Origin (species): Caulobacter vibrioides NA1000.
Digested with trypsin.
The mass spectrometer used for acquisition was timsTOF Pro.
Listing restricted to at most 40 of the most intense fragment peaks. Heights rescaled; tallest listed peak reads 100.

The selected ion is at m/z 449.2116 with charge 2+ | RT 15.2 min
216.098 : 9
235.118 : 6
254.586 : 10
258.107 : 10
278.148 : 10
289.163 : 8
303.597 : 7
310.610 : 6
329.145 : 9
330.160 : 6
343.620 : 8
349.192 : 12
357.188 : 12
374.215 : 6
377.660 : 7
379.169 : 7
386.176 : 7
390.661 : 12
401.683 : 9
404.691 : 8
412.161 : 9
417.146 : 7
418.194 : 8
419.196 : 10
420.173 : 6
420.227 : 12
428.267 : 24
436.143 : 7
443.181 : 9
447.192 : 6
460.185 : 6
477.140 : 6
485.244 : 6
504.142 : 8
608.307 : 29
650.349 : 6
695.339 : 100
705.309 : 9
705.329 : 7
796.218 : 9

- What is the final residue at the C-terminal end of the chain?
  Lysine (K).

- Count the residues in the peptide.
  It contains 9 residues.

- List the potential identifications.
  AMSSTAAMK
How sure: high
Alternative assignments: n/a

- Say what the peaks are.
  349.192 is y3 +AMK, 420.227 is y4 +A, 608.307 is y6 +ST, 695.339 is y7 +S, 404.691 is y8-H2O^2, 460.185 is b5-H2O

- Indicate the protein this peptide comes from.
  UDP-N-acetylglucosamine 4,6-dehydratase (CCNA_00233, A0A0H3C4S3), residues 255 to 263.

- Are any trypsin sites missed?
  No missed cleavages.

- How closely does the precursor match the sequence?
  The theoretical m/z is 449.2121, which gives an error of -1.0 ppm.

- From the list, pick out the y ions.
  y3, y4, y6 and y7.